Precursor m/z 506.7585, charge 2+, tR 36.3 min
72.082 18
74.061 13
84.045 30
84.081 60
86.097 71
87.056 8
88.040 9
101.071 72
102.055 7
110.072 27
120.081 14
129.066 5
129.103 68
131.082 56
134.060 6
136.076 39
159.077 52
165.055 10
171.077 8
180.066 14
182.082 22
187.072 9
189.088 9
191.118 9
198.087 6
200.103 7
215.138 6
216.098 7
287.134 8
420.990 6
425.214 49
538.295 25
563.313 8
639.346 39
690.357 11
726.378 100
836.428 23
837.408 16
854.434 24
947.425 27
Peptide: SAQSTISRY (0.99)
Modified residues: none
Molecular formula: C42H69N13O16
Theoretical neutral mass: 1011.4985 Da
Mass error: +3.9 ppm
Explained intensity: 68%
Bond coverage: 6 of 8
From protein: E3 ubiquitin-protein ligase pellino homolog 3 (PELI3, Q8N2H9)
Taxon: Homo sapiens
Observed mass: 1011.502 Da
Residues whose order the peaks leave open: S1-A2, S7-R8
Peak assignments: y1 182.082 | y3 425.214 | y4 538.295 | y5 639.346 | y6 726.378 | y7 854.434 | b2 159.077 | b3 287.134 | y7-H2O 836.428 | y7-NH3 837.408 | a2 131.082 | internal ST-H2O 171.077 | internal ST 189.088 | internal QS-H2O 198.087 | internal AQ 200.103 | internal TI 215.138 | internal QS 216.098 | Imm-T 74.061 | Imm-Q-NH3 84.045 | Imm-L/I 86.097 | Imm-Q 101.071 | Imm-Y 136.076

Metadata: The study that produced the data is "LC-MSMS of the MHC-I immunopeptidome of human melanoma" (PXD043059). The sample derives from Homo sapiens. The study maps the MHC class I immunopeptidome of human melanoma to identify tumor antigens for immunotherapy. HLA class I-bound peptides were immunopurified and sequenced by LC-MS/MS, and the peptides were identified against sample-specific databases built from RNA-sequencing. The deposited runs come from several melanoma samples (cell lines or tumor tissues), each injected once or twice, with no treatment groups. The sample: extract: MHC class I immunoprecipitated peptides. Prep note: protease digestion skipped. The peptides were measured on orbitrap.